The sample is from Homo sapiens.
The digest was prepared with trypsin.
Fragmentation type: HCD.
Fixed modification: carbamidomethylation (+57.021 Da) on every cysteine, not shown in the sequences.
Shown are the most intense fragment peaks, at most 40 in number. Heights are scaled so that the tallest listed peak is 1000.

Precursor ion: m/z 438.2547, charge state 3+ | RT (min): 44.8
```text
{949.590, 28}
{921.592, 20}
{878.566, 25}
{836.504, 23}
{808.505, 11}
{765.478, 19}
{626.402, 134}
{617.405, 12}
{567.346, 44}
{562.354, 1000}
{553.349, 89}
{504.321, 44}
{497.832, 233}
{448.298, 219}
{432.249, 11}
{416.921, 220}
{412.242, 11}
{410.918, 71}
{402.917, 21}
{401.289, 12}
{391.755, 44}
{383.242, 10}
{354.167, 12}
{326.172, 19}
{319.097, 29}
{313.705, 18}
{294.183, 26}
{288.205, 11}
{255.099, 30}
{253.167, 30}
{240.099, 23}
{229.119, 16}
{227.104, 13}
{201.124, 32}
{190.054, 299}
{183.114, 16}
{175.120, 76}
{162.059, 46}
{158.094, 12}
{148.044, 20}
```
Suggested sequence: (+42.01)-M(+15.99)EVLRPQLIR - high
Mods: acetylation on the N-terminus and oxidation on M1
Mass error: +6.8 ppm
Protein: Activating signal cointegrator 1 complex subunit 1 (ASCC1, Q8N9N2)
Protein positions: 1-10
Organism: Homo sapiens
Precursor neutral mass: 1311.742 Da
Residues whose order the peaks leave open: P6-Q7
Peak assignments: y1 (175.120) | y2 (288.205) | y3 (401.289) | y5 (626.402) | y5++ (313.705) | y6++ (391.755) | y7++ (448.298) | y8++ (497.832) | y9++ (562.354) | b1 (190.054) | b2 (319.097) | y1-NH3 (158.094) | y6-NH3 (765.478) | y6-NH3++ (383.242) | y7-NH3 (878.566) | y9-H2O++ (553.349) | b2-CH4SO (255.099) | b3-CH4SO (354.167) | a1 (162.059) | precursor-CH4SO+++ (416.921) | precursor-H2O+++ (432.249) | internal EV-CO (201.124) | internal EV (229.119)